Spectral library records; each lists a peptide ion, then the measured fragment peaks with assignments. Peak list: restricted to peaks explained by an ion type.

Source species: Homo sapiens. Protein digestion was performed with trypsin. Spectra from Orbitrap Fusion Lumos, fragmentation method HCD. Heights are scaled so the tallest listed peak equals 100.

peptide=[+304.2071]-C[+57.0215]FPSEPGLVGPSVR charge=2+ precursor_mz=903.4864
175.118 17 y1
305.213 18 cleaved tag
465.244 39 b1
498.265 12 y5-NH3
515.293 14 y5
521.304 6 int. PGLVGP
584.317 16 a2
597.332 6 y6-NH3
612.313 33 b2
614.363 9 y6
864.491 8 y9-NH3
881.517 100 y9
897.447 10 a5
925.438 40 b5
1079.515 6 b7
1097.590 7 y11
1192.594 12 b8
1194.643 76 y12
1291.667 10 b9
1341.710 39 y13
Confidence: 0.90

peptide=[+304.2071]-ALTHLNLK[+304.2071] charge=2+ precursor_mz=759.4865
305.214 44 cleaved tag
348.257 15 a1
376.252 97 b1
451.320 63 y1
489.335 75 b2
564.403 36 y2
572.374 20 b3-H2O
590.383 66 b3
678.447 100 y3
699.447 31 a4
709.428 19 b4-H2O
727.443 73 b4
750.483 32 precursor-H2O^2+
750.974 35 precursor-NH3^2+
791.531 84 y4
840.526 64 b5
928.589 54 y5
954.569 59 b6
1029.638 61 y6
1067.652 48 b7
1142.718 39 y7
Confidence: 0.99

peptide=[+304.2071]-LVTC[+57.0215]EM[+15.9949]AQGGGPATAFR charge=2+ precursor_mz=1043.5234
175.119 16 y1
305.214 30 cleaved tag
390.304 32 a1
393.224 20 y3
418.298 100 b1
477.245 13 y4-NH3
517.367 46 b2
618.415 27 b3
662.360 13 y6
778.445 11 b4
833.425 37 y9
879.493 11 a5
907.491 28 b5
961.479 12 y10
1011.522 80 precursor-CH4SO^2+
1032.518 24 y11
1035.016 21 precursor-NH3^2+
1036.511 25 b6-H2O
1115.553 14 y12-CH4SO
1505.678 36 y15-CH4SO
1506.681 55 y15-CH4SO iso1
1569.683 12 y15
1604.748 17 y16-CH4SO
Confidence: 0.99

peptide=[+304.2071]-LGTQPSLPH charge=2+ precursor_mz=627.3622
110.071 23 H immonium
156.077 48 y1
235.119 72 y2-H2O
253.130 100 y2
305.215 6 cleaved tag
418.299 18 b1
475.321 12 b2
550.299 7 y5
558.357 5 b3-H2O
576.368 17 b3
676.432 9 a4
686.416 8 b4-H2O
704.427 75 b4
860.516 8 a6
870.500 18 b6-H2O
888.511 39 b6
973.600 21 a7
983.584 11 b7-H2O
1001.595 23 b7
Confidence: 0.99

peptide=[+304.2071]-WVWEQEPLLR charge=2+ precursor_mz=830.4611
159.092 9 W immonium
175.119 39 y1
271.177 11 y2-NH3
305.215 20 cleaved tag
463.300 27 a1
481.314 21 y4-NH3
491.295 66 b1
498.340 100 y4
590.363 44 b2
755.441 33 y6
776.443 22 b3
884.484 20 y7
905.485 29 b4
1033.543 20 b5
1070.563 59 y8
1162.585 49 b6
1169.631 73 y9
1372.722 9 b8
Confidence: 0.99